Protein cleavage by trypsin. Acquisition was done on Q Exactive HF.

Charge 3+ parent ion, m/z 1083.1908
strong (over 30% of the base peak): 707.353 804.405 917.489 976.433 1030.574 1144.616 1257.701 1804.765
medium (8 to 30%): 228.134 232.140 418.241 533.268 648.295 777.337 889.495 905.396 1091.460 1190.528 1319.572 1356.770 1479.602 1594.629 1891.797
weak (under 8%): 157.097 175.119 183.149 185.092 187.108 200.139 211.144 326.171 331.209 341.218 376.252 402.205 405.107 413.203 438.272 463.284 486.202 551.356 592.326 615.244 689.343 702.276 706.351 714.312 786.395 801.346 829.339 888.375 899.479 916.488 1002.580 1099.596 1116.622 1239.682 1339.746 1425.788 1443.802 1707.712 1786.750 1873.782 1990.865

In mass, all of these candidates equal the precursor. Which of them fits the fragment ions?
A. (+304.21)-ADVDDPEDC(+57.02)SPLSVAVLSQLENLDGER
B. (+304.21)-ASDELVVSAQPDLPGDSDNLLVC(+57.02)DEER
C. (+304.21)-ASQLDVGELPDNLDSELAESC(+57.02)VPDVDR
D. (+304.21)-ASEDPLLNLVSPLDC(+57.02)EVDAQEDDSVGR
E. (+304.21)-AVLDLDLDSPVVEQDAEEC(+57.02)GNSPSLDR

The answer is D. Tally of matched b and y ions: 2 for A, 4 for B, 3 for C, 29 for D and 2 for E.

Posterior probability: 99%
Ions assigned: {"175.119": "y1", "232.140": "y2", "331.209": "y3", "418.241": "y4", "533.268": "y5", "648.295": "y6", "777.337": "y7", "905.396": "y8", "976.433": "y9", "1091.460": "y10", "1190.528": "y11", "1319.572": "y12", "1479.602": "y13", "1594.629": "y14", "1707.712": "y15", "1804.765": "y16", "1891.797": "y17", "1990.865": "y18", "376.252": "b1", "463.284": "b2", "592.326": "b3", "707.353": "b4", "804.405": "b5", "917.489": "b6", "1030.574": "b7", "1144.616": "b8", "1257.701": "b9", "1356.770": "b10", "1443.802": "b11", "888.375": "y8-NH3", "1786.750": "y16-H2O", "1873.782": "y17-H2O", "689.343": "b4-H2O", "786.395": "b5-H2O", "899.479": "b6-H2O", "1239.682": "b9-H2O", "1339.746": "b10-NH3", "1425.788": "b11-H2O", "889.495": "a6", "1002.580": "a7", "1116.622": "a8", "157.097": "VG internal", "183.149": "PL-CO internal", "185.092": "SP internal", "187.108": "VS internal", "200.139": "LN-CO internal", "211.144": "PL internal", "228.134": "LN internal", "326.171": "DPL internal", "341.218": "LLN internal", "405.107": "DC(+57.02)E internal", "413.203": "SPLD internal", "438.272": "PLLN internal", "486.202": "PLDC(+57.02) internal", "551.356": "PLLNL internal", "615.244": "PLDC(+57.02)E internal", "714.312": "PLDC(+57.02)EV internal"}